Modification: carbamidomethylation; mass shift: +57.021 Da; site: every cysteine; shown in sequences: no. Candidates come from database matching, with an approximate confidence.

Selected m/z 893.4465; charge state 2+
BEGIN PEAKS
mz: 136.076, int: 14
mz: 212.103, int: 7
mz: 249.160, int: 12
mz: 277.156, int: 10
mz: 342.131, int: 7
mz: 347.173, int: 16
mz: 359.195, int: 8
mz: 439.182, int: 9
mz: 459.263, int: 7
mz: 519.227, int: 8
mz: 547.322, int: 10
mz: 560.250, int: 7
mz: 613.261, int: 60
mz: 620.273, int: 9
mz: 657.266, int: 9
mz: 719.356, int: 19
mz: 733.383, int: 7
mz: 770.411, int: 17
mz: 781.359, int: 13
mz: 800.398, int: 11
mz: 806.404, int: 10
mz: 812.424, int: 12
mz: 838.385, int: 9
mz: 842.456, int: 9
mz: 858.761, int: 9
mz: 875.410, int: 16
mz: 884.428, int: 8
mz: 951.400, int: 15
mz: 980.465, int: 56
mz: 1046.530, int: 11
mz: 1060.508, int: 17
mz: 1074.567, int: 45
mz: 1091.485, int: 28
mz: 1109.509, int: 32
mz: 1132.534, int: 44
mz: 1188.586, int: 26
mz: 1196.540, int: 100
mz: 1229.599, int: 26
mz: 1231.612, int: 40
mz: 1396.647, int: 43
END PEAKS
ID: YLLSLSESSSSQSNGVK
ID confidence: high, 90%
Chemical formula: C75H124N20O30
Matched intensity: 44%
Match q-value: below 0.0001
Protein: Vacuolar protein sorting-associated protein 35 (BN1205_102760, B6KFQ5)
Residues: 333-349
Organism: Toxoplasma gondii
Residues whose order the peaks leave open: Y1-L2, S4-L5, S11-K17
Ion assignments: 1196.540 [y12]; 980.465 [y10]; 1396.647 [y14]; 1109.509 [y11]; 1091.485 [y11-H2O]; 719.356 [y7]; 875.410 [y9-H2O]; 136.076 [imm(Y)]; 249.160 [a2]; 277.156 [b2]; 806.404 [y8]; 884.428 [parent-H2O++]; 459.263 [b4-H2O]

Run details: Organisms in this study: Homo sapiens and Toxoplasma gondii RH. Sample conditions: strain: RH AP2XII-1 mAID / AP2XI-2 mAID; material: infected human foreskin fibroblast cells; genotype: AP2XII-1 and AP2XI-2 conditional double knockdown (auxin-inducible degron); treatment: indole-3-acetic acid (AP2 depletion); time: 48 h; medium: DMEM with 10% fetal bovine serum. Peptides were produced with trypsin as the protease. Tandem mass spectra were obtained on Q Exactive HF.